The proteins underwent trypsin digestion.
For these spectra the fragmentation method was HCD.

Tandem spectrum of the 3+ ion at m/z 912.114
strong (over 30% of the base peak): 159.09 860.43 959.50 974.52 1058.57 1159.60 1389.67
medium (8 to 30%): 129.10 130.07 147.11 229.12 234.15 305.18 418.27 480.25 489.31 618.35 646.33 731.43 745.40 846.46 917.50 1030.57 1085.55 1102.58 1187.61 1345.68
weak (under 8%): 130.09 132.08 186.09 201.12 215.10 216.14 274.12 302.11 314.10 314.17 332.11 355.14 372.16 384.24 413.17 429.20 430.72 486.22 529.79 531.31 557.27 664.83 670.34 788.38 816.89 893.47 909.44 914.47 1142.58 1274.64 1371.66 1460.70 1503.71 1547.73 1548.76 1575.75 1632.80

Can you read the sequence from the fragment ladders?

For precursor m/z 912.114 and charge 3+: neutral mass 2733.320 Da.

y ions read from the C-terminal end; the starting point is water plus a proton (19.018):
y1 147.11: +128.09 = K
y2 234.15: +87.04 = S
y3 305.18: +71.03 = A
y4 418.27: +113.09 = L/I
y5 489.31: +71.04 = A
y6 618.35: +129.04 = E
y7 731.43: +113.08 = L/I
y8 846.46: +115.03 = D
y9 917.50: +71.04 = A
y10 974.52: +57.02 = G
y11 1102.58: +128.06 = Q
y12 1159.60: +57.02 = G
y13 1345.68: +186.08 = W
y14 1460.70: +115.02 = D
y15 1547.73: +87.03 = S
End of the y ladder to MH+: 1186.60 = residues not identified by this step

Reading the b ions from the N-terminus, with a proton (1.007) as the start:
b 384.24: +383.23 = residues not identified by this step
b 531.31: +147.07 = F
b 646.33: +115.02 = D
b 745.40: +99.07 = V
b 860.43: +115.03 = D
b 959.50: +99.07 = V
b 1058.57: +99.07 = V
b 1187.61: +129.04 = E
b 1274.64: +87.03 = S
b 1389.67: +115.03 = D
b 1575.75: +186.08 = W

Sequence with mass gaps: <gap 383.23>FDVDVVESDWGQGADLEALASK. L = Leu or Ile.

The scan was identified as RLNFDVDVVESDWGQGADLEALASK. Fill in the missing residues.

383.23 = RLN (calculated 383.228)
Its calculated mass is 2733.325 Da, and the precursor gives 2733.320.

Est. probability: 0.99
Assignments: 129.10 is y1-H2O; 130.09 is y1-NH3; 147.11 is y1; 159.09 is Imm-W; 186.09 is int(GQ); 201.12 is y4-NH3++; 215.10 is int(DV); 216.14 is y2-H2O; 229.12 is int(VE); 234.15 is y2; 274.12 is int(DW-CO); 302.11 is int(DW); 305.18 is y3; 314.17 is int(VDV); 332.11 is int(ESD); 384.24 is b3; 418.27 is y4; 429.20 is int(DVDV); 430.72 is b7++; 480.25 is b8++; 489.31 is y5; 529.79 is b9++; 531.31 is b4; 618.35 is y6; 646.33 is b5; 664.83 is y13-NH3++; 731.43 is y7; 745.40 is b6; 788.38 is b13++; 816.89 is b14++; 846.46 is y8; 860.43 is b7; 917.50 is y9; 959.50 is b8; 974.52 is y10; 1030.57 is a9; 1058.57 is b9; 1085.55 is y11-NH3; 1102.58 is y11; 1142.58 is y12-NH3; 1159.60 is y12; 1187.61 is b10; 1274.64 is b11; 1345.68 is y13; 1371.66 is b12-H2O; 1389.67 is b12; 1460.70 is y14; 1547.73 is y15; 1575.75 is b13